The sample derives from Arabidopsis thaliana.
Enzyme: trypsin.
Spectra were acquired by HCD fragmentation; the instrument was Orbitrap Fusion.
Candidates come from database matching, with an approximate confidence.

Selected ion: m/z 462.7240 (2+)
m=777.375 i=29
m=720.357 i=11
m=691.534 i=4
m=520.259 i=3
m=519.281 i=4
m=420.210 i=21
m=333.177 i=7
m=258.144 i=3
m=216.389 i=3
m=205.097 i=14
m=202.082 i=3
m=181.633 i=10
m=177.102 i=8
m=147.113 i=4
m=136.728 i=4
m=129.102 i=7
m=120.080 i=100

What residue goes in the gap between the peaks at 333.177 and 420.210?
Observed difference: 87.033. Matching residue: serine (S). Residue mass: 87.032.

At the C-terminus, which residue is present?
K, lysine.

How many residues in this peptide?
9 amino acid residues.

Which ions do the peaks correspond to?
y1 (147.11); y3 (333.18); y4 (420.21); y5 (519.28); y7 (720.36); y8 (777.38); b2 (205.10); y1-H2O (129.10); y2-H2O (258.14); a2 (177.10); int. SN (202.08); F immonium (120.08)

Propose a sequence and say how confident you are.
1. FGSNVSGEK: 99%

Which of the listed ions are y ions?
y1, y3, y4, y5, y7 and y8.

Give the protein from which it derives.
(thale cress) hypothetical protein (AT9943_LOCUS3624, A0A7G2DZW6), residues 94 to 102; it is shared, with other genes numbering 4.